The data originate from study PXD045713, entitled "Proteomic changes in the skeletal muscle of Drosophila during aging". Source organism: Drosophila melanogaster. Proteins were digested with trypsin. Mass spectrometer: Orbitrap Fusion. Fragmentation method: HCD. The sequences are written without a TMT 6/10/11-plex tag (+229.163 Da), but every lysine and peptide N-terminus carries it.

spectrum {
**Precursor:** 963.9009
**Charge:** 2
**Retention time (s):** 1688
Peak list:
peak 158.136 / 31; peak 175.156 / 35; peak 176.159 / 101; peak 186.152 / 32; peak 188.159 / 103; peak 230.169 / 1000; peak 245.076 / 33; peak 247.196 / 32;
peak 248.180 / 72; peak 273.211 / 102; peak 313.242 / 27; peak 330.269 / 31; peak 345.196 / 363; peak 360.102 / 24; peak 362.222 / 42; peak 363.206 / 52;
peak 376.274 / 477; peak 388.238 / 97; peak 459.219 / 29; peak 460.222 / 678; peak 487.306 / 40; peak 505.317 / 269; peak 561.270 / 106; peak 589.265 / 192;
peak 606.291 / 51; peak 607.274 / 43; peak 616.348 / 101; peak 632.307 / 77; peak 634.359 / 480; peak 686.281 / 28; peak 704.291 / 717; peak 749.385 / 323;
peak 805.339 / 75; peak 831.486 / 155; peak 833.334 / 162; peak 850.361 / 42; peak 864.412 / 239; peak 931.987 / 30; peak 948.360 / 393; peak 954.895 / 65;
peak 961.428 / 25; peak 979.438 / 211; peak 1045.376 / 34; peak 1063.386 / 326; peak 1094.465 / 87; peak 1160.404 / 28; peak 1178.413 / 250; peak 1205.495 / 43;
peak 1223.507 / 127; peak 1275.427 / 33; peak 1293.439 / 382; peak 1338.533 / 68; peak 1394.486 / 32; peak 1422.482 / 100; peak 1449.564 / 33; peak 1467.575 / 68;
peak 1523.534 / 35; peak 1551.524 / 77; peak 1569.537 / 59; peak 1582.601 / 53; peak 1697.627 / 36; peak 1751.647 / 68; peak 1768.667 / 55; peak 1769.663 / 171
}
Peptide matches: {"DDEDEDDDDEEK": "very strong"}
Elemental formula: C70[13C]8H117N15[15N]2O39; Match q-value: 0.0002; Source protein: Calreticulin (Calr, P29413); Position in protein: 379-390
Marked peaks: tag ion at 230.169; b4 at 704.291; b2 at 460.222; y3 at 634.359; y1 at 376.274; b6 at 948.360; b9 at 1293.439; b1 at 345.196; b7 at 1063.386; y4 at 749.385; y2 at 505.317; b8 at 1178.413; y5 at 864.412; y6 at 979.438; b3 at 589.265; b5 at 833.334; y8 at 1223.507; a3 at 561.270; y3-H2O at 616.348; b10 at 1422.482; y7 at 1094.465; b11 at 1551.524; a5 at 805.339; y9 at 1338.533; y10 at 1467.575; p-H2O 2+ at 954.895; y11 at 1582.601; y8-H2O at 1205.495; y2-H2O at 487.306; a11 at 1523.534; b7-H2O at 1045.376; b9-H2O at 1275.427; internal-DE at 245.076; y10-H2O at 1449.564; a10 at 1394.486; b8-H2O at 1160.404; b4-H2O at 686.281; y6-H2O at 961.428; internal-DED at 360.102